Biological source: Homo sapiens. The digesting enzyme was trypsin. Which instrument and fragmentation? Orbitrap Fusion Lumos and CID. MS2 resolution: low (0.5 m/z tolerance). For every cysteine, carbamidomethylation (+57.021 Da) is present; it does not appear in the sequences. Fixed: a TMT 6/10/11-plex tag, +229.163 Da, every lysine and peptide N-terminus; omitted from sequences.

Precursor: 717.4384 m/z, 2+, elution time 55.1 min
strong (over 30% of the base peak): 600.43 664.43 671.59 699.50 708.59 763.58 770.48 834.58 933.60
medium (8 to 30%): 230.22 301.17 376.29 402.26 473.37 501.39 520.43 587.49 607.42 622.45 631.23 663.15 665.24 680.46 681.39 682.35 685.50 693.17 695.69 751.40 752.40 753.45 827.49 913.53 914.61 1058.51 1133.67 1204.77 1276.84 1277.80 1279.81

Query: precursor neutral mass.
The neutral mass is 1432.862 Da, from (m/z − 1.00728) × 2.

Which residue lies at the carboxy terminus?
Lysine (K)

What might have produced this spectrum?
#1 ATVVAVGSGSK | 0.99

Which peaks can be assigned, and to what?
b1 301.17, y1 376.29, b2 402.26, a3 473.37, b3 501.39, y3 520.43, b4 600.43, y4 607.42, y5 664.43, y5 iso1 665.24, b5 671.59, precursor-H2O^2 708.59, y6 763.58, b6 770.48, b7 827.49, y7 834.58, b8 914.61, y8 933.60, b10 1058.51, y10 1133.67

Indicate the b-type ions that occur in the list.
b1, b2, b3, b4, b5, b6, b7, b8 and b10.